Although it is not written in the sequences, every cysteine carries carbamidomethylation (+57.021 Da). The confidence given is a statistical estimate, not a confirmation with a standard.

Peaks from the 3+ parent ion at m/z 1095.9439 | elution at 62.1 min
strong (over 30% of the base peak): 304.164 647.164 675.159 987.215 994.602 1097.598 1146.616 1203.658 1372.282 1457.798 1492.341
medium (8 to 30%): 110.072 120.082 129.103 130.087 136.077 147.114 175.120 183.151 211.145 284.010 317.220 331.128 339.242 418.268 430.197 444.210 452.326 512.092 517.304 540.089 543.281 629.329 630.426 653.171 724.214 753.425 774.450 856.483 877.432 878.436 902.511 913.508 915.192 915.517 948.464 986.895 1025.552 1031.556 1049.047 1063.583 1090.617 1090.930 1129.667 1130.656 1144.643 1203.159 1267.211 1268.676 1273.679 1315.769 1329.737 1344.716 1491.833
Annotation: y21++ at 1146.616, y2 at 304.164, y25++ at 1372.282, b29++ isotope at 1492.341, b10 at 994.602, y22++ isotope at 1203.658, internal PIK at 339.242, y5 at 629.329, y22++ at 1203.159, y1 at 175.120, b6 at 543.281, y23++ at 1267.211, b29++ at 1491.833, internal PIKI at 452.326, b8 at 753.425, internal DSGA at 331.128
ID: VLDSGAPIKIPVGPETLGRIMNVIGEPIDER
Confidence in the match: 60%
Measured neutral mass: 3284.810 Da

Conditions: This one is from Homo sapiens. Digestion: trypsin. Fragmentation technique: HCD.